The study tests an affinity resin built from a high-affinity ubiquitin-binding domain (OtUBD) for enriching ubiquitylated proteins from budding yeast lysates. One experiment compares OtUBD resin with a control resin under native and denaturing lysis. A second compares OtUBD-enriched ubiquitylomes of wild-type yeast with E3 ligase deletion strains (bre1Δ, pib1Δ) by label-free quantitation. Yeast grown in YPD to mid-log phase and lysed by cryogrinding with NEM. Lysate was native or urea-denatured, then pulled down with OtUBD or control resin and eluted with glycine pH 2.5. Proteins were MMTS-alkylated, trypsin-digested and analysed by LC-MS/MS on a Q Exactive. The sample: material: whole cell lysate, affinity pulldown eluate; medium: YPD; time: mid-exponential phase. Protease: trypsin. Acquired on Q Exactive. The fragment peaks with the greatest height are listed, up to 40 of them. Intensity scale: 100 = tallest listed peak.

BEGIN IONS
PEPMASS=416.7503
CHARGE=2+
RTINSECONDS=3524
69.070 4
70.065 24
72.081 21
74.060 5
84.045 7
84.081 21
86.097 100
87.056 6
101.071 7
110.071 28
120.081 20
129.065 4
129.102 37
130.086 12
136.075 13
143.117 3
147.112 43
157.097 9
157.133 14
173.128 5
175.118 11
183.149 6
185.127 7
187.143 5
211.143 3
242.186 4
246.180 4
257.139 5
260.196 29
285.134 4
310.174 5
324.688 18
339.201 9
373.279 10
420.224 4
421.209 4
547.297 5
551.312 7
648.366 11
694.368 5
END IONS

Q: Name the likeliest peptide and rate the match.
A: IAPLQYK
P(correct): 95%

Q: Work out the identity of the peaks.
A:
imm. P 70.07
imm. Q-NH3 84.05
imm. K-NH3 84.08
imm. L/I 86.10
imm. Q 101.07
y1-H2O 129.10
y1-NH3 130.09
imm. Y 136.08
y1 147.11
a2 157.13
internal-PL-CO 183.15
b2 185.13
internal-PL 211.14
y2 310.17
y5++ 324.69
internal-PLQ 339.20
y3-H2O 420.22
y3-NH3 421.21
y4 551.31
y5 648.37

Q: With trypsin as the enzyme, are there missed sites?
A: None.

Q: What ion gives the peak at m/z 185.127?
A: mz=185.127; ion=b2; description=the first 2 residues (IA), charge 1+

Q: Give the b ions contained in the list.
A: b2.

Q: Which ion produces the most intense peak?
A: The peak at m/z 86.097 is imm. L/I: the immonium ion of leucine or isoleucine.